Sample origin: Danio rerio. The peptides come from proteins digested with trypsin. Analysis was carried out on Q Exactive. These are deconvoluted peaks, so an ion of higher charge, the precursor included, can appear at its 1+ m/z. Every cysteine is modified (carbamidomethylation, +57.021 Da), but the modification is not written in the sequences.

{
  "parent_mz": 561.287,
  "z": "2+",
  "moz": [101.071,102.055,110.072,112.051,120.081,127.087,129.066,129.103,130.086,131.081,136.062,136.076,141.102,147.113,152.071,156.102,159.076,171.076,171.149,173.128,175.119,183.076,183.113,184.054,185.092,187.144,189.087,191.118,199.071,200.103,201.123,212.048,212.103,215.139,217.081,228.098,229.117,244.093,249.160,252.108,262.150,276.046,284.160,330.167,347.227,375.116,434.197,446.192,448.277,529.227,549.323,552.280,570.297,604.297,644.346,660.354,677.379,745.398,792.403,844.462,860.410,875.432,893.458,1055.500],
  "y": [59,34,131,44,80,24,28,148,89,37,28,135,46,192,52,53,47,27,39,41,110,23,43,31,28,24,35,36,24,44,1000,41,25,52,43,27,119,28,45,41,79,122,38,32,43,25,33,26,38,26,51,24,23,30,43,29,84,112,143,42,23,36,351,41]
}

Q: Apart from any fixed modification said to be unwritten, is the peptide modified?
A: No.

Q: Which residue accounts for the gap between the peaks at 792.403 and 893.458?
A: Observed difference: 101.055. Matching residue: threonine (T). Residue mass: 101.048.

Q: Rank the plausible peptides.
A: DITDQTTTVK (near certain, 99%)

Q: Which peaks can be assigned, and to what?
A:
imm. Q: 101.071
y1-H2O+: 129.103
y1-NH3+: 130.086
y1+: 147.113
internal IT-CO: 187.144
internal TD-CO: 189.087
internal TD-H2O: 199.071
a2+: 201.123
internal IT: 215.139
internal TD: 217.081
b2+: 229.117
internal DQ: 244.093
b3+: 330.167
y3+: 347.227
y4+: 448.277
y5+: 549.323
prec-H2O++: 552.280
y6-NH3+: 660.354
y6+: 677.379
y7+: 792.403
y8-H2O+: 875.432
y8+: 893.458

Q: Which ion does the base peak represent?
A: The ion a2+ accounts for m/z 201.123: the first 2 residues (DI), charge 1+, minus CO.

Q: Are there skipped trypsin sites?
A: No missed sites.

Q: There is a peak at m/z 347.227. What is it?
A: The m/z 347.227 peak is y3+, meaning the last 3 residues (TVK), charge 1+.